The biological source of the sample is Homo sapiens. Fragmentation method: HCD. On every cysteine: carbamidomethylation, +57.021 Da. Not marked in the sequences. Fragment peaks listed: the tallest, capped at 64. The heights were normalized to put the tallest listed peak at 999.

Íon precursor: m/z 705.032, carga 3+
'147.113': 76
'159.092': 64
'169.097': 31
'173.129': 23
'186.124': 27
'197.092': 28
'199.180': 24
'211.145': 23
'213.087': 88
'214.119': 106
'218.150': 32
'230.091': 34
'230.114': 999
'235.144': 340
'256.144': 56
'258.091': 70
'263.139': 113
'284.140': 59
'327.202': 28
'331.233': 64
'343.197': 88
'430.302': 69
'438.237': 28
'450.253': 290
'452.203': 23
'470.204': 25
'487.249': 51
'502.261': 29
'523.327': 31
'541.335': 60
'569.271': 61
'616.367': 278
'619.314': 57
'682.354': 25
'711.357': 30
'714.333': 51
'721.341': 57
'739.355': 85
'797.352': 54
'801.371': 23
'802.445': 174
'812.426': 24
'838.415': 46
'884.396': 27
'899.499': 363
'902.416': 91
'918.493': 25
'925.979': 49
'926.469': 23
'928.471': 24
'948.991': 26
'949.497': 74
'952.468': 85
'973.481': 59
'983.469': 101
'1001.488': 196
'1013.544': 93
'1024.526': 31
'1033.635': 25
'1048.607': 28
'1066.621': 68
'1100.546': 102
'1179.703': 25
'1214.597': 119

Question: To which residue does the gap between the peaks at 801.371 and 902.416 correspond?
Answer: Spacing 101.045 -> threonine (T), residue mass 101.048.

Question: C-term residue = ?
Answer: K, lysine.

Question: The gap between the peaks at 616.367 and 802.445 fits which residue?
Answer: The peaks are 186.078 apart, matching tryptophan (W) with residue mass 186.079.

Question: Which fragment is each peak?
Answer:
  147.11 y1+ +K
  218.15 y2+ +A
  331.23 y3+ +L
  430.30 y4+ +V
  616.37 y6+ +GE
  802.45 y7+ +W
  899.50 y8+ +P
  450.25 y8++
  1013.54 y9+ +N
  925.98 y17++
  263.14 b2+ +YV
  714.33 b6+
  801.37 b7+ +S
  902.42 b8+ +T
  1001.49 b9+ +V
  1100.55 b10+ +V
  1214.60 b11+ +N
  541.34 y5-H2O+
  983.47 b9-H2O+
  235.14 a2+
  186.12 int(VN-CO)
  214.12 int(VN)
  256.14 int(PW-CO)
  284.14 int(PW)
  452.20 int(AWGH)
  470.20 int(PWGE)
  569.27 int(PWGEV)
  682.35 int(PWGEVL)
  159.09 immonium W

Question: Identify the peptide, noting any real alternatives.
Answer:
#1 YVAWGHSTVVNPWGEVLAK	99%